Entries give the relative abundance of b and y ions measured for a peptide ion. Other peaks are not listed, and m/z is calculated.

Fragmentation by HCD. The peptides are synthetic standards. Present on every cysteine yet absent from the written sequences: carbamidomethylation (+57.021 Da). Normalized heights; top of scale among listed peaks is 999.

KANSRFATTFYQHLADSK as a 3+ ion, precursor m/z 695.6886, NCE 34
> mz 147.113; ab 789; assignment y1+
> mz 234.145; ab 999; assignment y2+
> mz 335.680; ab 108; assignment y6++
> mz 349.172; ab 183; assignment y3+
> mz 420.209; ab 370; assignment y4+
> mz 489.262; ab 116; assignment b9++
> mz 533.293; ab 258; assignment y5+
> mz 562.796; ab 126; assignment b10++
> mz 644.328; ab 161; assignment b11++
> mz 670.352; ab 328; assignment y6+
> mz 704.384; ab 93; assignment b6+
> mz 708.357; ab 174; assignment b12++
> mz 776.886; ab 224; assignment b13++
> mz 833.428; ab 120; assignment b14++
> mz 926.460; ab 312; assignment b16++
> mz 943.463; ab 151; assignment y16++
> mz 977.516; ab 113; assignment b9+
> mz 978.982; ab 233; assignment y17++
> mz 1124.585; ab 118; assignment b10+
> mz 1287.648; ab 157; assignment b11+
> mz 1415.707; ab 138; assignment b12+

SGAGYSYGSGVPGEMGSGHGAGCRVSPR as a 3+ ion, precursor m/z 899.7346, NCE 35
> mz 145.061; ab 156; assignment b2+
> mz 175.119; ab 144; assignment y1+
> mz 216.098; ab 120; assignment b3+
> mz 272.172; ab 315; assignment y2+
> mz 273.119; ab 158; assignment b4+
> mz 359.204; ab 57; assignment y3+
> mz 458.272; ab 37; assignment y4+
> mz 548.775; ab 44; assignment y10++
> mz 577.286; ab 40; assignment y11++
> mz 620.802; ab 29; assignment y12++
> mz 649.313; ab 106; assignment y13++
> mz 714.833; ab 230; assignment y14++
> mz 779.354; ab 36; assignment y15++
> mz 807.865; ab 61; assignment y16++
> mz 856.391; ab 999; assignment y17++
> mz 905.925; ab 62; assignment y18++
> mz 934.436; ab 185; assignment y19++
> mz 959.484; ab 33; assignment y9+
> mz 977.952; ab 121; assignment y20++
> mz 1006.463; ab 481; assignment y21++
> mz 1087.995; ab 241; assignment y22++
> mz 1131.511; ab 378; assignment y23++
> mz 1213.042; ab 34; assignment y24++
> mz 1241.553; ab 48; assignment y25++

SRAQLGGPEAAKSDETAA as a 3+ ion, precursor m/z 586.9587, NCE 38
> mz 161.092; ab 495; assignment y2+
> mz 222.122; ab 22; assignment b4++
> mz 244.140; ab 66; assignment b2+
> mz 262.140; ab 31; assignment y3+
> mz 278.664; ab 11; assignment b5++
> mz 307.174; ab 12; assignment b6++
> mz 315.178; ab 58; assignment b3+
> mz 335.685; ab 42; assignment b7++
> mz 384.212; ab 36; assignment b8++
> mz 432.209; ab 23; assignment y9++
> mz 443.236; ab 365; assignment b4+
> mz 448.733; ab 110; assignment b9++
> mz 484.251; ab 81; assignment b10++
> mz 519.770; ab 27; assignment b11++
> mz 556.320; ab 260; assignment b5+
> mz 583.817; ab 19; assignment b12++
> mz 602.278; ab 55; assignment y13++
> mz 613.342; ab 422; assignment b6+
> mz 627.333; ab 99; assignment b13++
> mz 670.363; ab 999; assignment b7+
> mz 684.847; ab 188; assignment b14++
> mz 721.336; ab 40; assignment y7+
> mz 749.368; ab 93; assignment b15++
> mz 767.416; ab 23; assignment b8+
> mz 792.373; ab 56; assignment y8+
> mz 799.892; ab 27; assignment b16++
> mz 863.411; ab 51; assignment y9+
> mz 896.458; ab 350; assignment b9+
> mz 967.496; ab 245; assignment b10+
> mz 1038.533; ab 462; assignment b11+
> mz 1166.628; ab 51; assignment b12+
> mz 1368.687; ab 13; assignment b14+

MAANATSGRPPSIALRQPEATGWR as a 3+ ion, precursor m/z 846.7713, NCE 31
> mz 175.119; ab 465; assignment y1+
> mz 203.085; ab 343; assignment b2+
> mz 274.122; ab 181; assignment b3+
> mz 388.165; ab 97; assignment b4+
> mz 418.220; ab 32; assignment y3+
> mz 459.202; ab 88; assignment b5+
> mz 519.267; ab 45; assignment y4+
> mz 590.305; ab 234; assignment y5+
> mz 607.325; ab 36; assignment y10++
> mz 642.844; ab 49; assignment y11++
> mz 719.347; ab 33; assignment y6+
> mz 791.428; ab 59; assignment y14++
> mz 797.928; ab 325; assignment b16++
> mz 816.400; ab 488; assignment y7+
> mz 839.955; ab 999; assignment y15++
> mz 860.404; ab 278; assignment b9+
> mz 861.957; ab 148; assignment b17++
> mz 944.458; ab 249; assignment y8+
> mz 975.005; ab 240; assignment b19++
> mz 1010.523; ab 98; assignment b20++
> mz 1089.558; ab 181; assignment b22++
> mz 1100.560; ab 35; assignment y9+
> mz 1168.615; ab 108; assignment y22++
> mz 1182.598; ab 146; assignment b23++

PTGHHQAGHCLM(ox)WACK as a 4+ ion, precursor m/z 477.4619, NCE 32
> mz 147.113; ab 449; assignment y1+
> mz 197.098; ab 74; assignment b4++
> mz 199.108; ab 166; assignment b2+
> mz 265.627; ab 86; assignment b5++
> mz 307.143; ab 853; assignment y2+
> mz 308.479; ab 121; assignment b9+++
> mz 329.656; ab 192; assignment b6++
> mz 361.823; ab 519; assignment b10+++
> mz 378.181; ab 455; assignment y3+
> mz 393.188; ab 999; assignment b4+
> mz 399.517; ab 165; assignment b11+++
> mz 448.529; ab 300; assignment b12+++
> mz 462.215; ab 893; assignment b9++
> mz 505.553; ab 225; assignment y12+++
> mz 530.247; ab 329; assignment b5+
> mz 542.230; ab 444; assignment b10++
> mz 551.240; ab 278; assignment y13+++
> mz 561.238; ab 201; assignment y8++
> mz 564.260; ab 571; assignment y4+
> mz 570.247; ab 262; assignment y14+++
> mz 598.773; ab 192; assignment b11++
> mz 603.929; ab 763; assignment y15+++
> mz 625.267; ab 224; assignment y10++
> mz 658.306; ab 124; assignment b6+
> mz 672.290; ab 364; assignment b12++
> mz 689.297; ab 240; assignment y11++
> mz 711.295; ab 360; assignment y5+
> mz 729.343; ab 117; assignment b7+
> mz 757.826; ab 252; assignment y12++
> mz 786.364; ab 366; assignment b8+
> mz 824.379; ab 279; assignment y6+
> mz 826.356; ab 119; assignment y13++

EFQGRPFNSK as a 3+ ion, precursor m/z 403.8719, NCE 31
> mz 147.113; ab 144; assignment y1+
> mz 234.145; ab 195; assignment y2+
> mz 296.658; ab 67; assignment y5++
> mz 348.188; ab 84; assignment y3+
> mz 374.709; ab 37; assignment y6++
> mz 403.219; ab 999; assignment y7++
> mz 467.249; ab 273; assignment y8++
> mz 495.256; ab 48; assignment y4+
> mz 540.783; ab 59; assignment y9++
> mz 592.309; ab 177; assignment y5+
> mz 805.432; ab 48; assignment y7+

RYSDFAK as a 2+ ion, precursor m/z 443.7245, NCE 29
> mz 147.113; ab 854; assignment y1+
> mz 218.150; ab 288; assignment y2+
> mz 365.218; ab 247; assignment y3+
> mz 407.204; ab 31; assignment b3+
> mz 522.231; ab 999; assignment b4+
> mz 669.299; ab 629; assignment b5+
> mz 740.336; ab 521; assignment b6+